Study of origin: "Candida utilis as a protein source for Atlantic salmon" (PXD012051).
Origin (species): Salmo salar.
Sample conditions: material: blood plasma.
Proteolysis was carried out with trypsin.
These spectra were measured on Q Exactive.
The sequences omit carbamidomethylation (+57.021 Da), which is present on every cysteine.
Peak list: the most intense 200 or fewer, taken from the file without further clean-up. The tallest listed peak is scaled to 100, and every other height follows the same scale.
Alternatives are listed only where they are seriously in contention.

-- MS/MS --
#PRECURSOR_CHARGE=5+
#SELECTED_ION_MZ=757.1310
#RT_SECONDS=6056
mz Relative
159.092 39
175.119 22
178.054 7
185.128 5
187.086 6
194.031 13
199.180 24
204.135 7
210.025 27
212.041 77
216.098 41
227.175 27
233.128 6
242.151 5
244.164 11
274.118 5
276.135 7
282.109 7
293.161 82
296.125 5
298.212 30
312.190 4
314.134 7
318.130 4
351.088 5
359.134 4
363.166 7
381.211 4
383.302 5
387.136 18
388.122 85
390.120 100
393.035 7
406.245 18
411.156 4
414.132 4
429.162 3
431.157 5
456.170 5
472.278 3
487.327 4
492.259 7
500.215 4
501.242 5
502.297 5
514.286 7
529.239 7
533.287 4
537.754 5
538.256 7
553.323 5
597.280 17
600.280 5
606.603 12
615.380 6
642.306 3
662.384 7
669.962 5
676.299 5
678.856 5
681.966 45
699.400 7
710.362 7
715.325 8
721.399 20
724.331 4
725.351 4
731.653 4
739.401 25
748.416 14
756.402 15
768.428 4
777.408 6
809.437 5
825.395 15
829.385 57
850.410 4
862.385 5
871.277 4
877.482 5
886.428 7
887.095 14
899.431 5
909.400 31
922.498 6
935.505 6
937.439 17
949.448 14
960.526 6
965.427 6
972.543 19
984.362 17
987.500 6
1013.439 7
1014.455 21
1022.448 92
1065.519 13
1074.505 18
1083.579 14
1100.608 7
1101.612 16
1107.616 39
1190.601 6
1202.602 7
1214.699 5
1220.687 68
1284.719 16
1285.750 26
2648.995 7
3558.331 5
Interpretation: SQFPESWMWEDTTLPECPDQDKHCDSTSVIR - probable
Modifications: only the fixed ones | Elemental formula: C161H237N43O57S3 | Calculated mass: 3780.6131 Da | Precursor mass error: +1.5 ppm | Bond coverage: 12 of 30 | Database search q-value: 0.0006
Annotated peaks: 159.092 W immonium, 175.119 y1, 216.098 b2, 296.125 internal PES-H2O, 312.190 internal TLP, 314.134 internal PES, 318.130 internal DTT, 363.166 b3, 387.136 internal PEC, 431.157 internal WED, 456.170 internal PDQD, 500.215 internal PESW, 529.239 y9-NH3^2, 537.754 y9^2, 538.256 y9^2 isotope, 606.603 y15^3, 662.384 y6, 676.299 b6, 681.966 y17^3, 777.408 y7, 829.385 y14^2, 909.400 y15^2, 937.439 y8, 1013.439 y17-H2O^2, 1022.448 y17^2, 1074.505 y9, 1202.602 y10